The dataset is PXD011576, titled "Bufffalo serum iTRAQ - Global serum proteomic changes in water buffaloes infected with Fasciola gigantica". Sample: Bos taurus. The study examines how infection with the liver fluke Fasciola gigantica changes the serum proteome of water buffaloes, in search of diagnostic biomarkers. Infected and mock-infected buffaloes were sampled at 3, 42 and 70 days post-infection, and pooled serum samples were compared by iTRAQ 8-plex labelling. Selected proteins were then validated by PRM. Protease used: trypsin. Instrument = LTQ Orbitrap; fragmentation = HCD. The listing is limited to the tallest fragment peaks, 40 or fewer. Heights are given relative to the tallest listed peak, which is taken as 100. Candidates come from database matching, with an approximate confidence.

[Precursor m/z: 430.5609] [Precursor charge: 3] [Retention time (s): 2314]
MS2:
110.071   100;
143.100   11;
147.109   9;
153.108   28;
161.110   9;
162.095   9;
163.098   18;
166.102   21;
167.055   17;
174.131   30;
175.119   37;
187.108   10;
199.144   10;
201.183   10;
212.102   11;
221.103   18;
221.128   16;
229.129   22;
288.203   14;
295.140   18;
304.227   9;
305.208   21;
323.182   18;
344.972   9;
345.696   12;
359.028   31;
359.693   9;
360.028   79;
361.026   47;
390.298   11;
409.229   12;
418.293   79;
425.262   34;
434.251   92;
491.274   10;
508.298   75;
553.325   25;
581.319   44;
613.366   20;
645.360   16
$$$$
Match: [iTRAQ8plex]-EFHM[Oxidation]HLR
Posterior probability: 99%
Monoisotopic mass: 1288.6653 Da
Precursor error: -3.5 ppm
Matched intensity: 43%
Interpreted peaks: 110.071 = immonium H, 175.119 = y1, 288.203 = y2, 359.693 = b3++, 409.229 = precursor-CH4SO+++, 425.262 = y3, 434.251 = b1, 508.298 = y4-CH4SO, 553.325 = a2, 581.319 = b2, 645.360 = y5-CH4SO